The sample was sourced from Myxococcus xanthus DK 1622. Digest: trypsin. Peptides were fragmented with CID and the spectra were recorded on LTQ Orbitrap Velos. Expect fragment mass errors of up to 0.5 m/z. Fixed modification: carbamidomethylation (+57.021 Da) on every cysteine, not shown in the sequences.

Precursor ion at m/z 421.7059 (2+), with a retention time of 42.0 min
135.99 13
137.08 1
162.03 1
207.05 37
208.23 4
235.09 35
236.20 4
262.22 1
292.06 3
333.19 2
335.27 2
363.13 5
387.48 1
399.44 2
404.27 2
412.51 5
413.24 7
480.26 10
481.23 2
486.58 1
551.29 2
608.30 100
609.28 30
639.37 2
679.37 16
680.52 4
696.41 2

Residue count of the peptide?
Length: 8 residues.

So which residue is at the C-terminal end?
Residue: lysine (K).

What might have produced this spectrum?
{"YAGAFADK": "99%"}

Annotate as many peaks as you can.
207.05  a2
235.09  b2
262.22  y2
292.06  b3
333.19  y3
335.27  a4
363.13  b4
480.26  y4
481.23  y4 isotope
608.30  y6
609.28  y6 isotope
679.37  y7
680.52  y7 isotope